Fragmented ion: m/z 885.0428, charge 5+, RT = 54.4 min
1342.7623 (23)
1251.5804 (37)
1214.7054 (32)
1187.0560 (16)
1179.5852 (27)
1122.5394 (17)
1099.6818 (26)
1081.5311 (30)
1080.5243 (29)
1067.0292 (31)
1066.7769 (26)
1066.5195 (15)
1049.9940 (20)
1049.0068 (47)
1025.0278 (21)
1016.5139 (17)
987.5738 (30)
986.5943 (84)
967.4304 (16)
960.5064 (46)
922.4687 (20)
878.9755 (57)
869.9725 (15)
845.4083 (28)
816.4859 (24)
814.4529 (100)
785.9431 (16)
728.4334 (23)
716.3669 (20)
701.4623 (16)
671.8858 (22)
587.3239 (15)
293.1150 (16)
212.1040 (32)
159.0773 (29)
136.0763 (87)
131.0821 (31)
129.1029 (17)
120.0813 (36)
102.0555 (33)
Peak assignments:
- y_6, 701.4623
- y_7 +D, 816.4859
- y_9 +GI, 986.5943
- y_10 +I, 1099.6818
- y_11 +D, 1214.7054
- y_12 +Q, 1342.7623
- y_12++, 671.8858
- y_13++ +I, 728.4334
- y_14++ +D, 785.9431
- y_15++ +G, 814.4529
- y_16++ +E, 878.9755
- y_17++ +Y, 960.5064
- y_18++ +E, 1025.0278
- y_28+++, 1081.5311
- b_2 +AS, 159.0773
- b_10, 967.4304
- b_11 +L, 1080.5243
- b_12 +V, 1179.5852
- b_20++, 1049.0068
- b_21++ +F, 1122.5394
- b_22++ +E, 1187.0560
- b_23++ +E, 1251.5804
- y_1-H2O, 129.1029
- y_16-H2O++, 869.9725
- y_18-NH3++, 1016.5139
- b_3-H2O, 212.1040
- a_2, 131.0821
- EY internal, 293.1150
- PKDVF internal, 587.3239
- PKDVFE internal, 716.3669
- Imm-E, 102.0555
- Imm-F, 120.0813
- Imm-Y, 136.0763
Ranking:
1. ASAMDPSHVALVSMEMPKDVFEEYEGDIQDIGIDLEALKK [90%]
Mods: none
Elemental formula: C193H306N46O66S3
Theoretical neutral mass: 4420.1164 Da
Mass error: +13.8 ppm
Bond coverage: 18 of 39
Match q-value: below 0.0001
Precursor neutral mass: 4420.178 Da
Residues whose order the peaks leave open: A1-S2, A3-A10, S13-V20, G32-I33, L35-K40

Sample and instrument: Species listed for the study: Nitratidesulfovibrio vulgaris str. Hildenborough and Methanococcus maripaludis S2. Conditions of this sample: material: whole cells; medium: CCMA medium, anaerobic, 37 °C; time: stationary phase. Proteins were cut into peptides with trypsin. Measured on Orbitrap Exploris 480 (HCD).